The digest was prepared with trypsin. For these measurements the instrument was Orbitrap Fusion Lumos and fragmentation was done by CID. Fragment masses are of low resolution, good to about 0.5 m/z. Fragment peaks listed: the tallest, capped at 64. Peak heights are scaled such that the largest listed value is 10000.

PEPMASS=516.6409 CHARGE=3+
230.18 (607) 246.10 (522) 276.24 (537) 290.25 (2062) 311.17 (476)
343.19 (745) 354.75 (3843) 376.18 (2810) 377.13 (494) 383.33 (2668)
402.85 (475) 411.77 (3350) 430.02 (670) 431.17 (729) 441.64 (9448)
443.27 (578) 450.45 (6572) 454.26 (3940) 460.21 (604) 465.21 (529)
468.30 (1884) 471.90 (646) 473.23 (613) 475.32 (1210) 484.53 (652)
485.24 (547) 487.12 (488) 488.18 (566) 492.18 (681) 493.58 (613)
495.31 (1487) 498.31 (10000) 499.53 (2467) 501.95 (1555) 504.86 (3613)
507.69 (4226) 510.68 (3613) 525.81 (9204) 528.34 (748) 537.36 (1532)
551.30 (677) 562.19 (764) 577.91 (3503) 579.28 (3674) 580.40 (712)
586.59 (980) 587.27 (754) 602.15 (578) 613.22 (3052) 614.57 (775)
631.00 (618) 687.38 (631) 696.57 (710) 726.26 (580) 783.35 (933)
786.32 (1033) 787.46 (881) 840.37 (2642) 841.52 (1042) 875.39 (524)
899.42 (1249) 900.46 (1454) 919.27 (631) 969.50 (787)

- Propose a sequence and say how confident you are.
  1) (+229.16)-IVHEGGIDPILR | high

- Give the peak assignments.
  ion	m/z
b3^2	290.25
b1	343.19
b4^2 or y6-H2O^2	354.75
b6^2	411.77
b7^2	468.30
y9^2	485.24
y4	498.31
prec-H2O^3	510.68
b8^2	525.81
a3	551.30
b3	579.28
b3 13C	580.40
y5	613.22
b10^2	631.00
b11^2	687.38
y6	726.26
y7	783.35
y8	840.37
y8 13C	841.52
y9	969.50

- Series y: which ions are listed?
  y4, y5, y6, y7, y8 and y9.

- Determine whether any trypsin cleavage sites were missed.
  No.

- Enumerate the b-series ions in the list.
  b1, b3, b6, b7, b8, b10 and b11.

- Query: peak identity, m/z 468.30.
  m/z 468.30: b7^2, the first 7 residues (IVHEGGI), charge 2+.